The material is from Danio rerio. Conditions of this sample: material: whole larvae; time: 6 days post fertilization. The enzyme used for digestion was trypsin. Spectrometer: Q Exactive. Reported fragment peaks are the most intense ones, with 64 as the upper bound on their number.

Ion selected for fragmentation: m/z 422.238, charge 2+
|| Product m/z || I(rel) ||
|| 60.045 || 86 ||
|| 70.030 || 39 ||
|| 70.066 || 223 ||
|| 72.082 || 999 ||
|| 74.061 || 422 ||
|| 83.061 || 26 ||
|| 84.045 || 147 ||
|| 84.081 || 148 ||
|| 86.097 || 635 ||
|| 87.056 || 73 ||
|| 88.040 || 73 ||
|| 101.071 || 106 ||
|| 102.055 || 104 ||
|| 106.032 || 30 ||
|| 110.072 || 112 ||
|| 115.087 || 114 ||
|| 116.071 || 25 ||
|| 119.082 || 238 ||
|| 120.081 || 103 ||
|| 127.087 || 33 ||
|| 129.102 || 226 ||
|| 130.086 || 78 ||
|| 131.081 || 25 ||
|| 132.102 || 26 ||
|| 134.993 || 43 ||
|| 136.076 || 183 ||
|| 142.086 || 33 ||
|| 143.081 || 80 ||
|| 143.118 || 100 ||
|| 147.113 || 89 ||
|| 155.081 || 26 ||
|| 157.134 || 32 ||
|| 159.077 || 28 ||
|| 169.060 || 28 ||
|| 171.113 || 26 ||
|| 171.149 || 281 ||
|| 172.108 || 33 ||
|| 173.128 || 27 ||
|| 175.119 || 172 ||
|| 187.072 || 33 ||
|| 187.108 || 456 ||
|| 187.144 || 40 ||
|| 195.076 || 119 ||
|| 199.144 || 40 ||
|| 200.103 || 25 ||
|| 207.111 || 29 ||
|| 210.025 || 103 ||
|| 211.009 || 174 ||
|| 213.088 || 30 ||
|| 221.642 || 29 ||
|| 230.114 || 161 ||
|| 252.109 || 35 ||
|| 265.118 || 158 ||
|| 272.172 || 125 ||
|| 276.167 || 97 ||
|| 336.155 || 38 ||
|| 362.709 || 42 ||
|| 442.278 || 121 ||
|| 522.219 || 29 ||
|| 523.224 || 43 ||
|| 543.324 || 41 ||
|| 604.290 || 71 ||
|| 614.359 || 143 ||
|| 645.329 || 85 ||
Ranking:
* TQATPAVR (high, 90%)
Modifications: none
Chemical formula: C35H62N12O12
Calculated mass: 842.4610 Da
Bond coverage: 4 of 7
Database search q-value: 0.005
Protein: Dihydrolipoamide acetyltransferase component of pyruvate dehydrogenase complex (dbt, Q5BKV3)
Position in protein: 172-179
Observed mass: 842.461 Da
Residues whose order the peaks leave open: T1-Q2, P5-V7
Peaks accounted for:
imm. P: 70.066
imm. V: 72.082
a1: 74.061
imm. Q-NH3: 84.045
imm. Q: 101.071
y1: 175.119
b2-NH3: 213.088
y4^2+: 221.642
b2: 230.114
y7-H2O^2+: 362.709
y4: 442.278
y5: 543.324
y6: 614.359